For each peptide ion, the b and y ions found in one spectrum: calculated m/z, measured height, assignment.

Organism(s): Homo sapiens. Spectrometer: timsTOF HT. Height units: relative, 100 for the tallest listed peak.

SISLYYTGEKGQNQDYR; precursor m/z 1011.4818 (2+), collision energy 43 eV
338.182:100 = y2
880.391:62 = y7
1008.486:47 = y8
1137.528:100 = y9
1458.661:61 = y12

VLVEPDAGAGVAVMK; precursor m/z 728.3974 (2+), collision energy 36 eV
441.271:96 = b4
448.259:80 = y4
538.324:47 = b5
803.444:100 = y9
1015.524:82 = y11
1144.567:46 = y12

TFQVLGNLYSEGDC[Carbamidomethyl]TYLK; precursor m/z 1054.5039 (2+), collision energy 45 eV
377.182:36 = b3
476.250:15 = b4
524.308:44 = y4
589.334:27 = b5
646.356:39 = b6
684.339:47 = y5
760.399:32 = b7
856.387:52 = y7
873.483:55 = b8
985.430:39 = y8
1072.462:31 = y9
1235.525:54 = y10
1519.673:100 = y13